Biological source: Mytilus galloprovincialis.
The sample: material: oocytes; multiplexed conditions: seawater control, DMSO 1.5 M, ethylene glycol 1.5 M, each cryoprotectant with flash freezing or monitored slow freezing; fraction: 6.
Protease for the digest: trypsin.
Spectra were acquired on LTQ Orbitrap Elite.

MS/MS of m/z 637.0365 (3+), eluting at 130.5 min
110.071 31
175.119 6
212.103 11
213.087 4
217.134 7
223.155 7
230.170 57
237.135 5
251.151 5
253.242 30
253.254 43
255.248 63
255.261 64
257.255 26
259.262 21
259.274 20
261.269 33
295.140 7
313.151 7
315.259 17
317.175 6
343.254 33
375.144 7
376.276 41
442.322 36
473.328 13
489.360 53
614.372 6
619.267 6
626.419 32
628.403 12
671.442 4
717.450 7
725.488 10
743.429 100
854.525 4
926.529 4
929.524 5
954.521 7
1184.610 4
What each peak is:
ion	m/z
b4	743.43
tag ion	230.17
y2	489.36
y1	376.28
b2	442.32
b1	343.25
y3	626.42
Imm-H	110.07
a1	315.26
b3	628.40
int. PN	212.10
y4	725.49
b6	954.52
int. HL-CO	223.16
int. PNT	313.15
int. PNT-H2O	295.14
int. HL	251.15
int. VH	237.14
y5	854.53
b8	1184.61
int. DP	213.09
a6	926.53
Best hit: (+229.16)-LVWDPNTEVHLK(+229.16), probability 99%
Modifications: a TMT 6/10/11-plex tag on the N-terminus and a TMT 6/10/11-plex tag on K12
Elemental formula: C83[13C]8H143N19[15N]2O23
Share of listed intensity explained: 57%
Bond coverage: 10 of 11
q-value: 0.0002
Protein match: G8 domain-containing protein (MGAL_10B035197, A0A8B6DQH2)
Position in protein: 74-85
Measured neutral mass: 1908.088 Da